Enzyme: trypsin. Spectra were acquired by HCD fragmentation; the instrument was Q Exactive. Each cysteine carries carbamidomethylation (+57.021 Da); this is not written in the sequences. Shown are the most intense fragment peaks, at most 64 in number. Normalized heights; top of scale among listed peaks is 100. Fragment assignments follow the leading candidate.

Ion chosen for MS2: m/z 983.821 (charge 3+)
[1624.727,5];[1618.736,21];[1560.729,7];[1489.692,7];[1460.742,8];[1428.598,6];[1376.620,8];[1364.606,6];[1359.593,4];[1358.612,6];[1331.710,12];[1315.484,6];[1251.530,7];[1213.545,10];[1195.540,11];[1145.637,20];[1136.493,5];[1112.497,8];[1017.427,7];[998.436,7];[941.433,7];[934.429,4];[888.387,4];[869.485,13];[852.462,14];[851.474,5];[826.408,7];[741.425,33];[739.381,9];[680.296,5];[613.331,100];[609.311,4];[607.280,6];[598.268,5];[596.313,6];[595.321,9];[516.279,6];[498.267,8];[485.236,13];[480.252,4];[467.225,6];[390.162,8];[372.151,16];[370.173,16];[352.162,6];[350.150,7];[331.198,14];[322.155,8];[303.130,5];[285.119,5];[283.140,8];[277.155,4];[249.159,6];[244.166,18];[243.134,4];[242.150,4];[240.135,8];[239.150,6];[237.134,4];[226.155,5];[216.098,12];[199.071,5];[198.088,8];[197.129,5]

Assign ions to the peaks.
y(2): 244.166
y(3): 331.198
y(5): 516.279
y(6): 613.331
y(7): 741.425
y(8): 869.485
y(10): 1145.637
y(11): 1331.710
y(12): 1460.742
b(3): 303.130
b(4): 390.162
b(8): 826.408
b(9): 941.433
b(11): 1112.497
b(12): 1213.545
b(12)(2+): 607.280
b(13): 1376.620
b(14): 1489.692
b(15): 1618.736
y(2)-H2O: 226.155
y(5)-H2O: 498.267
y(6)-H2O: 595.321
y(8)-H2O: 851.474
y(8)-NH3: 852.462
b(3)-H2O: 285.119
b(4)-H2O: 372.151
b(5)-H2O: 485.236
b(12)-H2O: 1195.540
b(12)-H2O(2+): 598.268
b(13)-NH3: 1359.593
b(13)-NH3(2+): 680.296
int(SQ-H2O): 198.088
int(SQ): 216.098
int(VH): 237.134
int(LQ): 242.150
int(LE): 243.134
int(YL-CO): 249.159
int(YL): 277.155
int(PGQ): 283.140
int(WY-CO): 322.155
int(WY): 350.150
int(PGQS): 370.173
int(PGQSP): 467.225

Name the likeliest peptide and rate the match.
SSQSIVHSN[Deamidated]GNTYLEWYLQKPGQSPK
Probability: 0.95
Runners-up: none